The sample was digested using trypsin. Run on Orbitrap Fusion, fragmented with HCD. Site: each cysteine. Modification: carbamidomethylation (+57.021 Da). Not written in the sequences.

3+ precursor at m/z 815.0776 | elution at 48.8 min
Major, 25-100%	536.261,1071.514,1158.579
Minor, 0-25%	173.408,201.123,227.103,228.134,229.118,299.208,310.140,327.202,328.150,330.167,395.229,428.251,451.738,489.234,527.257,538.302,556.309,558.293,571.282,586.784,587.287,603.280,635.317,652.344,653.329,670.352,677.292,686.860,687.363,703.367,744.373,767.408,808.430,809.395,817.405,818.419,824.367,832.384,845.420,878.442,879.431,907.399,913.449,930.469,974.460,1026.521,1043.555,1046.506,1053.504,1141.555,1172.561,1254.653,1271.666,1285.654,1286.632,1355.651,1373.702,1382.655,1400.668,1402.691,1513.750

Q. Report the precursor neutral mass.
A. It comes to 2442.211 Da, via (m/z − 1.00728) × 3.

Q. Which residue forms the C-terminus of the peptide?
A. Lysine, i.e. K.

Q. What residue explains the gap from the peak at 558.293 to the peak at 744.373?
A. The two peaks differ by 186.080; this matches tryptophan (W), residue mass 186.079.

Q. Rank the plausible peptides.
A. LGGVTQNPYLN[Deamidated]LTPETWYFTK
Estimated confidence: confident

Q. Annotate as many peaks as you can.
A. 201.123 is internal VT, 227.103 is internal PE, 228.134 is b3, 229.118 is internal LN[Deamidated], 299.208 is a4, 310.140 is internal TPE-H2O, 327.202 is b4, 328.150 is internal TPE, 330.167 is internal N[Deamidated]LT, 395.229 is y3, 428.251 is b5, 489.234 is internal PYLN[Deamidated], 527.257 is y8-H2O++, 536.261 is y8++, 538.302 is b6-H2O, 556.309 is b6, 558.293 is y4, 586.784 is y9++, 587.287 is y9++ isotope, 652.344 is b7-H2O, 653.329 is b7-NH3, 670.352 is b7, 677.292 is internal PETWY, 703.367 is internal PYLN[Deamidated]LT, 744.373 is y5, 767.408 is b8, 809.395 is precursor-NH3+++, 824.367 is internal PETWYF, 845.420 is y6, 878.442 is y14-H2O++, 913.449 is b9-NH3, 930.469 is b9, 974.460 is y7, 1026.521 is b10-NH3, 1043.555 is b10, 1053.504 is y8-H2O, 1071.514 is y8, 1141.555 is b11-NH3, 1158.579 is b11, 1172.561 is y9, 1271.666 is b12, 1285.654 is y10, 1382.655 is y11-H2O, 1400.668 is y11, 1513.750 is y12

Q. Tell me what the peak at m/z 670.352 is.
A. That peak, m/z 670.352, is b7: the first 7 residues (LGGVTQN), charge 1+.

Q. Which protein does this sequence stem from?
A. Periplasmic oligopeptide-binding protein (oppA, A0A0D8FXN5), residues 606 to 626.

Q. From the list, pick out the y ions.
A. y3, y4, y5, y6, y7, y8, y9, y10, y11 and y12.

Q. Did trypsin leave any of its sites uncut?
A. None were missed.